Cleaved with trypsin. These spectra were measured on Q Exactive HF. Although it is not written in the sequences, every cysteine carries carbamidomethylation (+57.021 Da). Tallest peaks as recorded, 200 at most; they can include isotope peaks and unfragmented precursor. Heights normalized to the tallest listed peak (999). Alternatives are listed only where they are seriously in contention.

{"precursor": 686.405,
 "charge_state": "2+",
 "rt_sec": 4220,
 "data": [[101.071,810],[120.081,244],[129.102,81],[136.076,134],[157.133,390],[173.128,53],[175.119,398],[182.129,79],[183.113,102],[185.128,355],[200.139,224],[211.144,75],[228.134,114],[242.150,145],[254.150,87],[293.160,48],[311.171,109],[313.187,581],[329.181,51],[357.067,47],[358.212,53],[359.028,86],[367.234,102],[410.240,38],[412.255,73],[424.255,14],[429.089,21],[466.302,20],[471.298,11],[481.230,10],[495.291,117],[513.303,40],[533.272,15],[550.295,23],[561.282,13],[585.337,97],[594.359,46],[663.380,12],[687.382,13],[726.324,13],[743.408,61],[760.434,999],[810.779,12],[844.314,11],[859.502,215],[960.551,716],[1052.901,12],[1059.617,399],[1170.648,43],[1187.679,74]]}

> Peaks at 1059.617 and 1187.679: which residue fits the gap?
The interval measures 128.062 and matches glutamine (Q), residue mass 128.059.

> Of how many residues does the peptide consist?
Residues: 12.

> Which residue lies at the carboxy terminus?
R (arginine).

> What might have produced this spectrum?
ALQVTVPLFLDR
Posterior probability: 0.99

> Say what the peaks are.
{"175.119": "y1+", "550.295": "y4+", "663.380": "y5+", "760.434": "y6+", "859.502": "y7+", "960.551": "y8+", "1059.617": "y9+", "1187.679": "y10+", "185.128": "b2+", "313.187": "b3+", "412.255": "b4+", "513.303": "b5+", "533.272": "y4-NH3+", "743.408": "y6-NH3+", "1170.648": "y10-NH3+", "585.337": "y10-H2O++", "495.291": "b5-H2O+", "594.359": "b6-H2O+", "157.133": "a2+", "200.139": "internal-QV-CO", "211.144": "internal-PL", "228.134": "internal-QV", "242.150": "internal-LQ", "311.171": "internal-QVT-H2O", "329.181": "internal-QVT", "358.212": "internal-PLF", "471.298": "internal-PLFL", "101.071": "Q immonium", "120.081": "F immonium"}

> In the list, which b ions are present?
b2, b3, b4 and b5.